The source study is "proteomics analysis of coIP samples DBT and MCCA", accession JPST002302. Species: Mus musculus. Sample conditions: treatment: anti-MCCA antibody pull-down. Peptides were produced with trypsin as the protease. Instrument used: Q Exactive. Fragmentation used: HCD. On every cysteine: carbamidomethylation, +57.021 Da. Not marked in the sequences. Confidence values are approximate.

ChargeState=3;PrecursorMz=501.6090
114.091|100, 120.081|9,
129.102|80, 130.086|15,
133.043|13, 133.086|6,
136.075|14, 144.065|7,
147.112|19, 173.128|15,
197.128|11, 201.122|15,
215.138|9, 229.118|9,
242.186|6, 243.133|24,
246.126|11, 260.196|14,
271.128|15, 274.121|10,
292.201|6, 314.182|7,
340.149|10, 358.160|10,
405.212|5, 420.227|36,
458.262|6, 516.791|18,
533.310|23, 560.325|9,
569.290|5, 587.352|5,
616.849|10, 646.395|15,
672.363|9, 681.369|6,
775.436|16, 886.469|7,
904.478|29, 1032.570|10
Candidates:
* (ac)-VESLKEELICLK - weak
* (ac)-VESLKEELLCLK - weak
Observed mass: 1501.805 Da
Fragment annotation, taking the likeliest candidate: 147.112 is y1, 260.196 is y2, 420.227 is y3, 533.310 is y4, 646.395 is y5, 775.436 is y6, 904.478 is y7, 1032.570 is y8, 516.791 is y8++, 616.849 is y10++, 681.369 is y11++, 271.128 is b2, 358.160 is b3, 129.102 is y1-H2O, 130.086 is y1-NH3, 242.186 is y2-H2O, 886.469 is y7-H2O, 672.363 is y11-H2O++, 340.149 is b3-H2O, 114.091 is a1, 243.133 is a2, 173.128 is int SL-CO, 201.122 is int SL, 246.126 is int IC-CO, 274.121 is int IC, 458.262 is int ESLK, 133.043 is immonium C(cam)